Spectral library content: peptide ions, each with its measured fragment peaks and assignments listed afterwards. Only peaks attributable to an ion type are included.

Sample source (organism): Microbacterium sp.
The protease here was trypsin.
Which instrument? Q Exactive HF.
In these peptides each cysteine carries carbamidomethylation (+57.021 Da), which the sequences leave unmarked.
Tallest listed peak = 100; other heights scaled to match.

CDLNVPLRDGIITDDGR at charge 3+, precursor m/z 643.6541
133.043:30 = a1
175.119:26 = y1
186.124:23 = internal NV-CO
214.119:14 = internal NV
228.134:16 = internal LN
232.140:100 = y2
248.069:12 = a2
276.065:88 = b2
330.141:49 = y3-NH3
347.166:41 = y3
389.148:28 = b3
486.165:9 = b4-NH3
503.194:17 = b4
563.240:20 = y5
664.352:21 = y12^2
676.320:20 = y6
770.909:11 = y14^2
827.453:8 = y15^2
846.428:14 = y8
Confidence: confident